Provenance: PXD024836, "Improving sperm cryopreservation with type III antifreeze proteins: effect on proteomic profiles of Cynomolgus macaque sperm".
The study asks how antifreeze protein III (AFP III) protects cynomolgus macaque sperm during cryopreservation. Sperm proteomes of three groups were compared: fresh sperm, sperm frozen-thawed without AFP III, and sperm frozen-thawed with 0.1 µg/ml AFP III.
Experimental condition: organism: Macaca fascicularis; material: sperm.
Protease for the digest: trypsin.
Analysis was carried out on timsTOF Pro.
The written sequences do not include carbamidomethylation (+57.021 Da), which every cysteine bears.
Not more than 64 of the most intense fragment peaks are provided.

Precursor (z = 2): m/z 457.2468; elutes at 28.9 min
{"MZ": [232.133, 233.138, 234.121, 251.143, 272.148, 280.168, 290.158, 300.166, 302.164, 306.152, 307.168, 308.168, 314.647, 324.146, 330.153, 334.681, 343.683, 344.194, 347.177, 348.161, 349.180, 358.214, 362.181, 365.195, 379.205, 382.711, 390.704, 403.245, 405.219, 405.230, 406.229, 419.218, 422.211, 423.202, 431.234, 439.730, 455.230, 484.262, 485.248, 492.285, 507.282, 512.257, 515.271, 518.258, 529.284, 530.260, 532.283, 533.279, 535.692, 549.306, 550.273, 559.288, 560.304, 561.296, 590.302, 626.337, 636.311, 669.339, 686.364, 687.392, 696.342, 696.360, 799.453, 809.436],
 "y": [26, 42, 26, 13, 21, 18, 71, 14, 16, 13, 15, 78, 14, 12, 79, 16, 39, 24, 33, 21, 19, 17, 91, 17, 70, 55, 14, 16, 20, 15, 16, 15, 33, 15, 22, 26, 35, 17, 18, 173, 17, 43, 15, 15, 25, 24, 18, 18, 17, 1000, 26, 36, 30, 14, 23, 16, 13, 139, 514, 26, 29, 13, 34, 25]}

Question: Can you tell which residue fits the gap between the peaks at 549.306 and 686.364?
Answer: Gap of 137.058 observed, consistent with residue mass 137.059 for histidine (H).

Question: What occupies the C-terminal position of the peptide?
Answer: R, arginine.

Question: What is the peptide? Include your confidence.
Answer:
* NLHGLFGR | near certain, 99%

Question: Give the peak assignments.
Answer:
- y(2)+, 232.133
- int. LHG, 308.168
- y(6)++, 343.683
- b(3)-H2O+, 347.177
- b(3)-NH3+, 348.161
- y(3)-NH3+, 362.181
- b(3)+, 365.195
- y(3)+, 379.205
- b(4)+, 422.211
- y(4)+, 492.285
- b(5)-NH3+, 518.258
- y(5)-NH3+, 532.283
- y(5)+, 549.306
- y(6)-NH3+, 669.339
- y(6)+, 686.364
- y(7)+, 799.453